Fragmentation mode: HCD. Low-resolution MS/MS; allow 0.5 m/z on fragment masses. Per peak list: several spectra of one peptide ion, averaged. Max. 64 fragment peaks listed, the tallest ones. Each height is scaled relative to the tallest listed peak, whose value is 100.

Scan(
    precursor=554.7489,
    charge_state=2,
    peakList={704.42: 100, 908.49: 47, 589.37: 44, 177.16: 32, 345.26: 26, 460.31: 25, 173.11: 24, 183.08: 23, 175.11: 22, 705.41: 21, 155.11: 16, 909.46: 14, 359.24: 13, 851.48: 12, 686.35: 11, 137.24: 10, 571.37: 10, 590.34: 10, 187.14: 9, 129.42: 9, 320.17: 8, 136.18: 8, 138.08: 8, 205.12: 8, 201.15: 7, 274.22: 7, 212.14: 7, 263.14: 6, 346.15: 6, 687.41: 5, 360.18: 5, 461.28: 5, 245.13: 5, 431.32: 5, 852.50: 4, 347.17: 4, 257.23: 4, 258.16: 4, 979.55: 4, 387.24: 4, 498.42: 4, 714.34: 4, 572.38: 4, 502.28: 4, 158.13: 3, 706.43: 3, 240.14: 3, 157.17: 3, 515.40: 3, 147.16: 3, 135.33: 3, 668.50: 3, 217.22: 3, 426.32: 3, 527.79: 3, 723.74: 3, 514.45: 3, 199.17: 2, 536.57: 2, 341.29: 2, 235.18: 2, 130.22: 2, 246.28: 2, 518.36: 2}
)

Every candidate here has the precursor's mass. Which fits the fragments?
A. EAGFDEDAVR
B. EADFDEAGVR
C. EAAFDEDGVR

EAGFDEDAVR, candidate A.

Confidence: 99%
Peak assignments: 157.17 = y1-18, 158.13 = y1-17, 173.11 = a2, 175.11 = y1, 183.08 = b2-18, 201.15 = b2, 240.14 = b3-18, 257.23 = y2-17, 258.16 = b3, 274.22 = y2, 345.26 = y3, 387.24 = b4-18, 426.32 = y7^2, 460.31 = y4, 461.28 = y4 M+1, 502.28 = b5-18, 571.37 = y5-18, 589.37 = y5, 590.34 = y5 M+1, 686.35 = y6-18, 704.42 = y6, 705.41 = y6 M+1, 851.48 = y7, 852.50 = y7 M+1, 908.49 = y8, 909.46 = y8 M+1, 979.55 = y9